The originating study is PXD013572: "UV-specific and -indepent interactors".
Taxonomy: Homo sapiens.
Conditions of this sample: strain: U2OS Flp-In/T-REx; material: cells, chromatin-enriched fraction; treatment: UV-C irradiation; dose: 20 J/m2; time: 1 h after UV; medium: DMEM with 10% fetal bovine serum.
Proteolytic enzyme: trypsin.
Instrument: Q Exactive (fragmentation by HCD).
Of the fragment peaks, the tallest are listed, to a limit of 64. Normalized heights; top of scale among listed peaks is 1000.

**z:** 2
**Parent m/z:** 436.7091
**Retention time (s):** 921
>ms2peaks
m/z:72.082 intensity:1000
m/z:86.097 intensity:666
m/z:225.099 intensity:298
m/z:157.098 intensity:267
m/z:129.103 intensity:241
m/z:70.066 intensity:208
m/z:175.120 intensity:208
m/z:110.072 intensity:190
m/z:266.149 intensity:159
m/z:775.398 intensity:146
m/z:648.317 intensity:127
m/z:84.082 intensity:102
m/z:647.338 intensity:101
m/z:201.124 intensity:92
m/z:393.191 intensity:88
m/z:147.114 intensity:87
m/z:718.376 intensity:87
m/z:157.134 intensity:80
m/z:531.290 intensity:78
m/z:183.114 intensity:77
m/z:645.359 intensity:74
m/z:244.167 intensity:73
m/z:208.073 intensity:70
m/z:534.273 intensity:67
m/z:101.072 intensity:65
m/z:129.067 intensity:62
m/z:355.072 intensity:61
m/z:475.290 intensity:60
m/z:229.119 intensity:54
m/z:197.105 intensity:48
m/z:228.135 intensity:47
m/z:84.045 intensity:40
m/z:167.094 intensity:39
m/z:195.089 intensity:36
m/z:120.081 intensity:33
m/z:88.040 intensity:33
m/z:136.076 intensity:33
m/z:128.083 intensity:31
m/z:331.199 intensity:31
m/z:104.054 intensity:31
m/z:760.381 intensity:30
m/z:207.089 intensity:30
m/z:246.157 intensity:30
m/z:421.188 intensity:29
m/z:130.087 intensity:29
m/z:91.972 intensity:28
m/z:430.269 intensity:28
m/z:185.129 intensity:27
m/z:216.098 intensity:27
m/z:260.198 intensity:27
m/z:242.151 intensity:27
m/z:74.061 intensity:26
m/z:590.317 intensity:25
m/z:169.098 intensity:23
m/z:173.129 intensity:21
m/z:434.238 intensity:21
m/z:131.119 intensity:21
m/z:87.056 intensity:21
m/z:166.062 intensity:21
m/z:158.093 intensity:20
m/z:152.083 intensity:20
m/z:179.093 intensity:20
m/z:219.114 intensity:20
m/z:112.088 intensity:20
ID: SHNLMDR
Confidence: very strong
Calculated mass: 871.3970 Da
Mass error: +7.6 ppm
Share of listed intensity explained: 32%
Cleavages seen: 5 of 6
Measured neutral mass: 871.404 Da
Peaks accounted for: 86.097 imm L/I, 225.099 b2, 175.120 y1, 110.072 imm H, 648.317 y5, 393.191 y6²⁺, 534.273 y4, 197.105 a2, 88.040 imm D, 104.054 imm M, 207.089 b2-H2O, 421.188 y3, 87.056 imm N, 158.093 y1-NH3, 112.088 imm R-NH3